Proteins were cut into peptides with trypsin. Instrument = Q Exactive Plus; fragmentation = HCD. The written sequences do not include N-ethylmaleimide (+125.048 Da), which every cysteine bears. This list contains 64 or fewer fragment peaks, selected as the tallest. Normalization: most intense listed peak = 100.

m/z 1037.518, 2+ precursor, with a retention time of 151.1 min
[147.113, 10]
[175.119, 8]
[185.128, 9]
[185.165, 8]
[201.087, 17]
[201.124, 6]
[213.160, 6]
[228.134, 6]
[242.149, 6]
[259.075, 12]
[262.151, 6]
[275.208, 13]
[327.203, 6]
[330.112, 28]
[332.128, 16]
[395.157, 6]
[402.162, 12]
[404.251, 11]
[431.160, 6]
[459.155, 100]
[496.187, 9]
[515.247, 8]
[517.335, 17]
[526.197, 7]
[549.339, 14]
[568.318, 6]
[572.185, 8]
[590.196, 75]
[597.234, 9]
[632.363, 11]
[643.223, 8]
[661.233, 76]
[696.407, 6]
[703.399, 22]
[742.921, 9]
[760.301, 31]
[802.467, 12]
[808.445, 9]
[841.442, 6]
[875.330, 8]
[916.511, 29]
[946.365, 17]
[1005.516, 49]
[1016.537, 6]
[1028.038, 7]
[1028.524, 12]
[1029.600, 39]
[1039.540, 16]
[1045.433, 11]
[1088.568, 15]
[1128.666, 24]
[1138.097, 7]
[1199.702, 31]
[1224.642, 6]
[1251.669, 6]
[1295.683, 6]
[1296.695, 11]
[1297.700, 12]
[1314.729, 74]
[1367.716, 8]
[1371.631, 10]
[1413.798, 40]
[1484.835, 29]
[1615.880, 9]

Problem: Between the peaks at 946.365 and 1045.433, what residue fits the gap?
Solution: With a residue mass of 99.068, valine (V) matches the gap of 99.068.

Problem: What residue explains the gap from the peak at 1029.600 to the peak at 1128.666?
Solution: The gap is 99.066, which matches valine (V), residue mass 99.068.

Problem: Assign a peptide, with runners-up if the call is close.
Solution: [Gln->pyro-Glu]-QM[Oxidation]AEMAVDAVLNVADIEKK
Chance of being right: 0.99
Not ruled out: none close

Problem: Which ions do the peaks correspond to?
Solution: y1 (147.11), int. VL-CO (185.17), int. AE (201.09), int. VL (213.16), int. LN (228.13), b2 (259.08), y2 (275.21), int. VLN (327.20), b3 (330.11), int. AEM (332.13), b4-CH4SO (395.16), y3 (404.25), a4 (431.16), b4 (459.16), y4 (517.34), b5-CH4SO (526.20), b5-H2O (572.19), b5 (590.20), b6-CH4SO (597.23), y5 (632.36), b6-H2O (643.22), b6 (661.23), y6 (703.40), y14++ (742.92), b7 (760.30), y7 (802.47), y15++ (808.45), b8 (875.33), y8 (916.51), b9 (946.37), precursor-CH4SO++ (1005.52), y9 (1029.60), b10 (1045.43), y10 (1128.67), y11 (1199.70), y12-NH3 (1297.70), y12 (1314.73), b13 (1371.63), y13 (1413.80), y14 (1484.84), y15 (1615.88)